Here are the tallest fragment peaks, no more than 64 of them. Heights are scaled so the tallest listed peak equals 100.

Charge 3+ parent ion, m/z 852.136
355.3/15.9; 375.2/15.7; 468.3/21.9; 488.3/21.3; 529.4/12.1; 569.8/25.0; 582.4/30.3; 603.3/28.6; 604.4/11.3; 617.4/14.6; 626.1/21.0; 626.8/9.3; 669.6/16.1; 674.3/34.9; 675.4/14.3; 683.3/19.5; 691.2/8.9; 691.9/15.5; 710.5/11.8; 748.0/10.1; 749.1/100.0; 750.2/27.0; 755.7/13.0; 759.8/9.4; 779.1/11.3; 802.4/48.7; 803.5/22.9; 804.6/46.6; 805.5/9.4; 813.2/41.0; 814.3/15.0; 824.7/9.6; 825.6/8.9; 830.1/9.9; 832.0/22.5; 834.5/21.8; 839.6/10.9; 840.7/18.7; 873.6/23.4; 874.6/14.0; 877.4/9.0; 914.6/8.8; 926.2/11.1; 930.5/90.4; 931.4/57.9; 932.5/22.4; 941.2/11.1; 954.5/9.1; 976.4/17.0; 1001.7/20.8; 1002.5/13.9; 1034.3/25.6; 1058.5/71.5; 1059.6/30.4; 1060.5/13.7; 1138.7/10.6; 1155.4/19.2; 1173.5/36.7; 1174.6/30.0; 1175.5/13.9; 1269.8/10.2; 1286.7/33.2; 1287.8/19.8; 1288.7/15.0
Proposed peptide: RVVLNKENTTIIDGAGAQADIEAR
Confidence in the match: 99%
Elemental formula: C107H184N34O38
Calculated mass: 2553.3511 Da
Matched intensity: 64%
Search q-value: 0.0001
Order taken from the database: R1-V3, N8-I11, G14-A15, A23-R24
Marked peaks: 375.2 y3, 488.3 y4, 603.3 y5, 674.3 y6, 802.4 y7, 873.6 y8, 930.5 y9, 1058.5 y11, 1173.5 y12, 1286.7 y13, 355.3 b3, 468.3 b4, 582.4 b5, 710.5 b6, 839.6 b7, 749.1 b13++, 813.2 b15++, 941.2 b18++, 976.4 b19++, 1034.3 b20++, 1155.4 b22++, 1138.7 b10-NH3, 604.4 y5 isotope, 675.4 y6 isotope, 803.5 y7 isotope, 874.6 y8 isotope, 931.4 y9 isotope, 1059.6 y11 isotope, 1174.6 y12 isotope, 1287.8 y13 isotope

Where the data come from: The sample: organism: Azotobacter chroococcum; strain: NCIMB 8003; material: cells. Proteolysis was carried out with trypsin. The fragmentation method was CID, and the measurements were made on Orbitrap Fusion. MS2 resolution: low (0.5 m/z tolerance).